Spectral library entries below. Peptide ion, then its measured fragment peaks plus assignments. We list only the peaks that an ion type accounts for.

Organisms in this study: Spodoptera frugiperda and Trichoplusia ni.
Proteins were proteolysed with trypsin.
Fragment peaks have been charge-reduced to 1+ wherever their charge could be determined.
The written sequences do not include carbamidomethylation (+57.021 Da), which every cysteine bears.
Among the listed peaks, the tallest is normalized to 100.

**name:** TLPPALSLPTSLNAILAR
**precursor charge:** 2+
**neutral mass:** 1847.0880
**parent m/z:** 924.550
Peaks
(141.102 4) "internal PA-CO"
(157.134 3) "internal AL-CO"
(167.118 2) "internal PP-CO"
(169.097 8) "internal PA"
(171.113 3) "internal PT-CO"
(173.129 3) "internal LS-CO"
(175.119 13) "y1"
(183.149 3) "internal LP-CO"
(185.128 8) "internal AL"
(187.144 10) "a2"
(195.113 6) "internal PP"
(197.128 3) "b2-H2O"
(199.108 2) "internal PT"
(201.123 8) "internal LS"
(211.144 3) "internal LP"
(215.139 9) "b2"
(228.134 3) "internal LN"
(266.150 18) "internal PPA"
(282.180 6) "internal PAL"
(294.182 2) "b3-H2O"
(296.197 8) "internal LSL-H2O"
(298.213 7) "internal AIL"
(314.207 3) "internal LSL"
(359.238 2) "y3"
(369.214 4) "internal PALS"
(379.233 18) "internal LPPA"
(466.267 8) "internal PPALS"
(482.298 2) "internal PALSL"
(579.351 9) "internal PPALSL"
(808.484 3) "y16-H2O²⁺"
(1055.620 87) "y10"
(1168.703 13) "y11"
(1255.736 24) "y12"
(1368.836 5) "y13"
(1439.864 7) "y14"
(1536.921 9) "y15"
(1633.962 100) "y16"
Probability correct: 0.99

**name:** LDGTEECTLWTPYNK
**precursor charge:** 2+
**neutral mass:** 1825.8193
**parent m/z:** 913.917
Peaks
(129.102 22) "y1-H2O"
(130.087 9) "y1-NH3"
(136.076 12) "immonium Y"
(141.066 4) "internal GT-H2O"
(147.113 14) "y1"
(159.077 5) "internal GT"
(159.092 11) "immonium W"
(197.129 6) "internal TL-H2O"
(201.123 20) "a2"
(215.139 8) "internal TL"
(229.117 12) "b2"
(233.128 7) "internal PY-CO"
(244.129 8) "y2-NH3"
(256.093 10) "internal DGT-H2O"
(261.124 10) "internal PY"
(261.157 37) "y2"
(274.102 8) "internal DGT"
(286.137 9) "b3"
(369.177 8) "b4-H2O"
(375.168 13) "internal CTL"
(387.188 6) "b4"
(424.220 10) "y3"
(498.220 5) "b5-H2O"
(503.263 5) "y4-H2O"
(504.250 7) "y4-NH3"
(521.273 100) "y4"
(604.313 5) "y5-H2O"
(622.319 31) "y5"
(808.399 16) "y6"
(921.486 6) "y7"
(1022.532 6) "y8"
(1182.564 9) "y9"
(1311.608 10) "y10"
Probability correct: 0.99

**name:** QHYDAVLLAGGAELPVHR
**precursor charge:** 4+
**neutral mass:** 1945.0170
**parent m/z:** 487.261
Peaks
(110.072 12) "immonium H"
(129.066 17) "internal AG"
(136.076 5) "immonium Y"
(157.134 14) "internal LA-CO"
(175.119 27) "y1"
(185.128 8) "internal LA"
(186.087 17) "internal AGG"
(197.128 6) "internal PV"
(199.180 15) "internal LL-CO"
(201.087 8) "internal AE"
(227.175 7) "internal LL"
(248.114 5) "b2-H2O"
(249.098 10) "b2-NH3"
(257.124 7) "internal AGGA"
(258.107 7) "internal GAE"
(266.125 5) "b2"
(295.151 5) "y2-NH3"
(312.181 16) "y2"
(315.130 9) "internal GGAE"
(411.244 6) "y3"
(491.273 5) "y4-NH3"
(508.299 100) "y4"
(526.204 5) "b4-H2O"
(527.189 13) "b4-NH3"
(597.242 6) "b5-H2O"
(598.227 16) "b5-NH3"
(615.251 14) "b5"
(621.383 28) "y5"
(696.310 7) "b6-H2O"
(697.300 8) "b6-NH3"
(714.319 27) "b6"
(750.425 17) "y6"
(809.389 6) "b7-H2O"
(827.404 18) "b7"
(878.483 8) "y8"
(935.505 21) "y9"
(1006.543 14) "y10"
Probability correct: 0.99

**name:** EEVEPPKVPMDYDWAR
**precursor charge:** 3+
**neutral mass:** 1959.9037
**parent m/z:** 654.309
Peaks
(136.076 17) "immonium Y"
(159.092 4) "immonium W"
(175.119 16) "y1"
(195.113 5) "internal PP"
(197.129 4) "internal VP"
(201.123 34) "internal EV-CO"
(226.155 38) "internal PK"
(229.118 24) "internal EV"
(231.098 21) "a2"
(241.082 17) "b2-H2O"
(259.090 40) "b2"
(323.208 39) "internal PPK"
(325.223 17) "internal PKV"
(340.151 13) "b3-H2O"
(344.130 3) "internal PMD"
(358.161 5) "b3"
(422.277 13) "internal PPKV"
(432.236 34) "y3"
(547.263 9) "y4"
(710.325 23) "y5"
(825.352 18) "y6"
(890.464 4) "b8-H2O"
(956.392 9) "y7"
(1053.446 100) "y8"
(1152.513 16) "y9"
(1280.610 8) "y10"
(1377.664 14) "y11"
(1474.714 43) "y12"
Probability correct: 0.99

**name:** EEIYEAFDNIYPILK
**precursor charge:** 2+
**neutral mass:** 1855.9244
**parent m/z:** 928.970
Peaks
(120.081 11) "immonium F"
(129.102 9) "y1-H2O"
(130.086 6) "y1-NH3"
(136.076 61) "immonium Y"
(147.113 13) "y1"
(183.149 10) "internal PI-CO"
(201.087 4) "internal EA"
(211.144 19) "internal PI"
(228.134 3) "internal NI"
(230.077 5) "internal DN"
(231.098 23) "a2"
(241.082 25) "b2-H2O"
(242.186 5) "y2-H2O"
(249.160 13) "internal IY-CO"
(259.092 92) "b2"
(260.197 32) "y2"
(265.118 9) "internal YE-CO"
(277.154 11) "internal IY"
(293.113 28) "internal YE"
(324.228 14) "internal PIL"
(343.162 6) "internal DNI"
(354.167 17) "b3-H2O"
(364.150 13) "internal YEA"
(372.177 19) "b3"
(373.281 4) "y3"
(374.209 6) "internal IYP"
(377.144 7) "internal FDN"
(406.199 6) "internal EIY"
(448.180 4) "internal AFDN"
(470.334 100) "y4"
(487.293 4) "internal IYPI"
(490.229 6) "internal FDNI"
(517.230 6) "b4-H2O"
(535.240 4) "b4"
(633.397 27) "y5"
(746.482 4) "y6"
(860.528 8) "y7"
(975.551 11) "y8"
(1122.618 13) "y9"
(1193.657 16) "y10"
(1322.692 4) "y11"
(1323.706 5) "y11 M+1"
(1485.762 7) "y12"
Probability correct: 0.99